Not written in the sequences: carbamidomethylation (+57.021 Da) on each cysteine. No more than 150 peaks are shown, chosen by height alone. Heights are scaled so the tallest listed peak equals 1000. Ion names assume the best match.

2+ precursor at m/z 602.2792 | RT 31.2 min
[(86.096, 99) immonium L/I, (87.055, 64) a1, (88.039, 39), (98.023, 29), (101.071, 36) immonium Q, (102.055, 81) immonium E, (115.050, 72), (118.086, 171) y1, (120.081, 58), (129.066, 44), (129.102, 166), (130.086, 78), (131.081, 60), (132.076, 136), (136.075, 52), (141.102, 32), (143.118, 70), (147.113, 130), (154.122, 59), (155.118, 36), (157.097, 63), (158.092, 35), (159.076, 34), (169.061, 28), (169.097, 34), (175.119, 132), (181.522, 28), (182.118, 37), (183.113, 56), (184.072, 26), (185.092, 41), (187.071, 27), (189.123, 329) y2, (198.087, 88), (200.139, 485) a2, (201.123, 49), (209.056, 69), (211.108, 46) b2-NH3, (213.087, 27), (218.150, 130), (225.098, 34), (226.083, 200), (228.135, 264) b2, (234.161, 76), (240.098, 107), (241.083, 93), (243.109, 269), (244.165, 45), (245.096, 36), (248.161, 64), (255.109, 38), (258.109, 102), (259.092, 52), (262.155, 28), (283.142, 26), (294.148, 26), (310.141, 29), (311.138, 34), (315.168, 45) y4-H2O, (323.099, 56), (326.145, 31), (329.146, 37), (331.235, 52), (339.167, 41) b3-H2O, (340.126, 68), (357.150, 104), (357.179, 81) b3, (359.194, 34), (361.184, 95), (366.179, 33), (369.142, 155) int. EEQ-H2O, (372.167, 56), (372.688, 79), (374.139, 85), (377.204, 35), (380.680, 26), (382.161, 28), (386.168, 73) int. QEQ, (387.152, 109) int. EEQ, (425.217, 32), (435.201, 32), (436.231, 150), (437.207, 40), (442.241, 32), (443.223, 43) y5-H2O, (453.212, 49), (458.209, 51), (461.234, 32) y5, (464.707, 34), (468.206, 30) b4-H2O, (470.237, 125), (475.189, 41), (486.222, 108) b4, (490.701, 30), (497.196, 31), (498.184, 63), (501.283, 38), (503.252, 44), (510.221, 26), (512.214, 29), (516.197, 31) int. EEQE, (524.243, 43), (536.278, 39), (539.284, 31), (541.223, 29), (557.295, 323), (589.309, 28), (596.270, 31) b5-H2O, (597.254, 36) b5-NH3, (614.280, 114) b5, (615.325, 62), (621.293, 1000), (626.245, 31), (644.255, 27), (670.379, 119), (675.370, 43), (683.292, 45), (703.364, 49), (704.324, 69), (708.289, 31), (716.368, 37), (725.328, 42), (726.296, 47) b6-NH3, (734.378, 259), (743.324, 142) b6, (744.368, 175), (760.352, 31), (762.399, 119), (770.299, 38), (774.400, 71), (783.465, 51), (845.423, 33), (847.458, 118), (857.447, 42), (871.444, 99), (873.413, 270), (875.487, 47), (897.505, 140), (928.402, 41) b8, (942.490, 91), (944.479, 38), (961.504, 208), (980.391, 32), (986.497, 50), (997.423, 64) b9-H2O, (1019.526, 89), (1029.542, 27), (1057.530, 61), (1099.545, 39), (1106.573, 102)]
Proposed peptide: NLEEQEQGSAV, probability 99%
Molecular formula: C48H78N14O22
Calculated mass: 1202.5415 Da
Matched intensity: 23%
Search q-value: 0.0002
Protein: Large ribosomal subunit protein uL10c (KIW84_040229, A0A9D4X4R9)
Protein positions: 225-235
Neutral mass: 1202.544 Da
Residues the ladder does not order: N1-L2, Q7-G8

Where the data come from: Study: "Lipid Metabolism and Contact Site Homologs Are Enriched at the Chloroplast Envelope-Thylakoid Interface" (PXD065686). Sample origin: Lathyrus oleraceus. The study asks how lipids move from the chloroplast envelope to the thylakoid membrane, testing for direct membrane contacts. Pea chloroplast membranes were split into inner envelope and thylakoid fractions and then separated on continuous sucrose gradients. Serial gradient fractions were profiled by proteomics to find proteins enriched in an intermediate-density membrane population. The sample: material: chloroplast membrane fraction; extract: sucrose gradient membrane fraction, in-gel tryptic digest. Protease: trypsin. Measured on Orbitrap Eclipse.